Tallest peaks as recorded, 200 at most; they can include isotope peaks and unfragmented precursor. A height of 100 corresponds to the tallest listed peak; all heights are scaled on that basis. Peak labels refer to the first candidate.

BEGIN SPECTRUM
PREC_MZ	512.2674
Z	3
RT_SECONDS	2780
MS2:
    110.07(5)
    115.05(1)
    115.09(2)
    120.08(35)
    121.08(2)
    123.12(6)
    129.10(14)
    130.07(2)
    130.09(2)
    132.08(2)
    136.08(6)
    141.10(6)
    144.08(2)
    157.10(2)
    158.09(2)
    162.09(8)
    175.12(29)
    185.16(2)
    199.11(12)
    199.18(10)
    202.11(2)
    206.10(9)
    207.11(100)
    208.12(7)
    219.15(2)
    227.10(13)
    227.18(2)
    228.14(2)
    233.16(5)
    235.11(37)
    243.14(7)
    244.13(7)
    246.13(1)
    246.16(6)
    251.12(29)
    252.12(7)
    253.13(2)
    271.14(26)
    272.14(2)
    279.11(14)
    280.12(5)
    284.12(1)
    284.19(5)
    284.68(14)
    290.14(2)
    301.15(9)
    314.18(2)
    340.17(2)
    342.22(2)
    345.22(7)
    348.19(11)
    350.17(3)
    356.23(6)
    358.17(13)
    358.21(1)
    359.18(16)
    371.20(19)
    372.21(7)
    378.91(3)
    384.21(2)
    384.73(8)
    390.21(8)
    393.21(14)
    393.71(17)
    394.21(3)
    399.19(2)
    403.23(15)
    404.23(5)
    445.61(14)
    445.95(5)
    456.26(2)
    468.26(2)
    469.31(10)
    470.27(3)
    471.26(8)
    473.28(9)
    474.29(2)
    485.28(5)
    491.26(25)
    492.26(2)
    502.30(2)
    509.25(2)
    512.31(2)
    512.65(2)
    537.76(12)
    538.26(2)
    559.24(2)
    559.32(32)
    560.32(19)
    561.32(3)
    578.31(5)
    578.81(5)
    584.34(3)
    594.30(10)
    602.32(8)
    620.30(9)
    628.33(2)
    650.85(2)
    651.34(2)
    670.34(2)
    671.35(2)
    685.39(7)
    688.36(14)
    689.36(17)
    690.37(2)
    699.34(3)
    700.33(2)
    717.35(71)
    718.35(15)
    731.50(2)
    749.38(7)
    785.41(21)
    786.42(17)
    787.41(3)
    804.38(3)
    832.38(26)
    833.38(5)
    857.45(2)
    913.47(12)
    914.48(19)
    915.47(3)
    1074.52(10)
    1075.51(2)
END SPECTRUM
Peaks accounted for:
175.12 y1 +R
390.21 y3 +SQ
491.26 y4 +T
246.13 y4(2+)
620.30 y5 +E
717.35 y6 +P
359.18 y6(2+)
832.38 y7 +D
1074.52 y8 +K(gg)
537.76 y8(2+)
594.30 y9(2+) +L
650.85 y10(2+) +L
235.11 b2 +SF
348.19 b3 +L
158.09 y1-NH3
699.34 y6-H2O
700.33 y6-NH3
350.17 y6-H2O(2+)
207.11 a2
199.11 internal PE-CO
199.18 internal LL-CO
227.10 internal PE
227.18 internal LL
356.23 internal LK(gg)
358.17 internal K(gg)D
469.31 internal LLK(gg)
471.26 internal LK(gg)D
584.34 internal LLK(gg)D
120.08 immonium F
121.08 immonium F iso1
208.12 a2 iso1
492.26 y4 iso1
538.26 y8(2+) iso1
718.35 y6 iso1
833.38 y7 iso1
Possible identities:
  SFLLK(gg)DPETSQR (firm, 99%)
Monoisotopic mass: 1533.7787 Da; Precursor error: +1.1 ppm; Matched intensity: 47%; Bond coverage: 9 of 11; Species: Mus musculus; Measured neutral mass: 1533.780 Da

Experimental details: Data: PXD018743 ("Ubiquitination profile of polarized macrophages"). This one is from Mus musculus. Proteins were proteolysed with trypsin. Precursors were fragmented using HCD; instrument: Q Exactive.